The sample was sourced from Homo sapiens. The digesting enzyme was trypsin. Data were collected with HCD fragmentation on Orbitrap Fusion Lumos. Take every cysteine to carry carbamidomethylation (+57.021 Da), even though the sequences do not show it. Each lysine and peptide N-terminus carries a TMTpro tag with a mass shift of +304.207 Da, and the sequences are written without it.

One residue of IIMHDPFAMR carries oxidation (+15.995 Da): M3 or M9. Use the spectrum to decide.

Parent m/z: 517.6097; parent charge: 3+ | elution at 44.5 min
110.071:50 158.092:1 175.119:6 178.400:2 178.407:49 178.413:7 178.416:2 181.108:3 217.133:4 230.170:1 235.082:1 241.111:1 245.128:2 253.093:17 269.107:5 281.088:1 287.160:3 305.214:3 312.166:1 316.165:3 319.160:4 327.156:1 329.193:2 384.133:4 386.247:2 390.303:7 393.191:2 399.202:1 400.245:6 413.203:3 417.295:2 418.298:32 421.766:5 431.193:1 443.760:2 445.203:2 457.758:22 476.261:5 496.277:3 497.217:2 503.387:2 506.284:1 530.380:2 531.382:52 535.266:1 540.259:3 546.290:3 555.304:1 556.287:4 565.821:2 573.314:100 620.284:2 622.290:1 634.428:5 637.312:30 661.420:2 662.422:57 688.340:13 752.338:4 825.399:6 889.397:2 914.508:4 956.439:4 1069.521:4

Looking at b(5) 2+ at 457.758, y(5) at 637.312 and b(3) at 662.422, the match is with M9, not with M3. IIMHDPFAM[+15.9949]R, modified at M9.

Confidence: high, 99%
Peak annotations:
| m/z | ion |
|---|---|
| 175.119 | y(1) +R |
| 393.191 | y(3) +AM[+15.9949] |
| 540.259 | y(4) +F |
| 637.312 | y(5) +P |
| 319.160 | y(5) 2+ |
| 752.338 | y(6) +D |
| 889.397 | y(7) +H |
| 445.203 | y(7) 2+ |
| 418.298 | b(1) +I |
| 531.382 | b(2) +I |
| 662.422 | b(3) +M |
| 400.245 | b(4) 2+ +H |
| 914.508 | b(5) +D |
| 457.758 | b(5) 2+ |
| 506.284 | b(6) 2+ +P |
| 158.092 | y(1)-NH3 |
| 329.193 | y(3)-CH4SO |
| 476.261 | y(4)-CH4SO |
| 573.314 | y(5)-CH4SO |
| 620.284 | y(5)-NH3 |
| 287.160 | y(5)-CH4SO 2+ |
| 688.340 | y(6)-CH4SO |
| 825.399 | y(7)-CH4SO |
| 413.203 | y(7)-CH4SO 2+ |
| 956.439 | y(8)-CH4SO |
| 1069.521 | y(9)-CH4SO |
| 390.303 | a(1) |
| 503.387 | a(2) |
| 634.428 | a(3) |
| 496.277 | precursor-CH4SO 3+ |
| 217.133 | PF-CO internal |
| 241.111 | MH-CO internal |
| 245.128 | PF internal |
| 253.093 | HD internal |
| 269.107 | MH internal |
| 316.165 | PFA internal |
| 384.133 | MHD internal |
| 431.193 | DPFA internal |
| 497.217 | IMHD internal |
| 110.071 | immonium H |
| 305.214 | tag ion |